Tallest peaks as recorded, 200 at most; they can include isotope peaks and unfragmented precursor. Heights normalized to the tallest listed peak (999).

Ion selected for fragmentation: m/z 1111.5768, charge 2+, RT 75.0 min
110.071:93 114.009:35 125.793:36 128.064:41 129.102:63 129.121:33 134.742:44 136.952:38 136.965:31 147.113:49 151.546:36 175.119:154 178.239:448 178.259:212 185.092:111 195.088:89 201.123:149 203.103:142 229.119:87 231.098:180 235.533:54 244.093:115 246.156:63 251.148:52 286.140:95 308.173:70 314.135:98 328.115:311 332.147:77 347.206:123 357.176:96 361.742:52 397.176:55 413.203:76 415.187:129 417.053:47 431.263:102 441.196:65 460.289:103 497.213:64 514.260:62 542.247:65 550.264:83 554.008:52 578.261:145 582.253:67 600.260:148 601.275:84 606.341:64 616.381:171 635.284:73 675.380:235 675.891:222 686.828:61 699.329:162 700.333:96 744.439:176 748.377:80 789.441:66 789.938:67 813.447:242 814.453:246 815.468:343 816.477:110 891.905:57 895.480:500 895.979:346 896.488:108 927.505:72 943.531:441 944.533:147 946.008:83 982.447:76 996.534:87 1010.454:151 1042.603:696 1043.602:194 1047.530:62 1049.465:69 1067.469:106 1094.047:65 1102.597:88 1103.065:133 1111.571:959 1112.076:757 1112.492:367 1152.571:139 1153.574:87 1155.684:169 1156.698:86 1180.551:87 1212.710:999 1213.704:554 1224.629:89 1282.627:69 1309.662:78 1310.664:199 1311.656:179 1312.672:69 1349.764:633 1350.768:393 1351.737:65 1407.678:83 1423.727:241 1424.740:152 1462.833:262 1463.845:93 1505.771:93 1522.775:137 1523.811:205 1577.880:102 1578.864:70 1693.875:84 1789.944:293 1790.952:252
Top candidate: TETTPDDIHGIVQAQGVLTAR
Match probability: 0.99
Runners-up: none
Error: +2.3 ppm | Matched intensity: 65% | Cleavages seen: 17 of 20 | Measured neutral mass: 2221.139 Da | Order not shown by the fragments: T1-E2, P5-D6, G16-V17
Annotated peaks: 110.07 = imm. H; 175.12 = y1; 195.09 = internal HG; 201.12 = internal DI-28; 203.10 = a2; 229.12 = internal DI; 231.10 = b2; 246.16 = y2; 308.17 = internal IHG; 314.14 = b3-18; 328.12 = internal PDD; 332.15 = b3; 347.21 = y3; 415.19 = b4-18; 441.20 = internal PDDI; 460.29 = y4; 578.26 = internal PDDIH; 616.38 = y6; 635.28 = internal PDDIHG; 675.38 = y13^2; 744.44 = y7; 789.44 = y15^2; 789.94 = y15^2 13C; 815.47 = y8; 816.48 = y8 13C; 895.48 = y17^2; 895.98 = y17^2 13C; 896.49 = y17^2 13C2; 943.53 = y9; 944.53 = y9 13C; 946.01 = y18^2; 982.45 = a9; 996.53 = y19^2; 1010.45 = b9; 1042.60 = y10; 1043.60 = y10 13C; 1049.47 = b10-18; 1067.47 = b10; 1103.07 = precursor-17^2; 1111.57 = precursor^2; 1112.08 = precursor^2 13C; 1155.68 = y11; 1180.55 = b11; 1212.71 = y12; 1213.70 = y12 13C; 1349.76 = y13; 1350.77 = y13 13C; 1407.68 = b13; 1462.83 = y14; 1463.85 = y14 13C; 1577.88 = y15; 1789.94 = y17; 1790.95 = y17 13C

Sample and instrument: Sample: Moorella thermoacetica ATCC 39073. Recorded for this sample: strain: ATCC 39073. The protein sample was treated with trypsin for digestion. Instrument used: Orbitrap Fusion Lumos. Fragmentation used: HCD.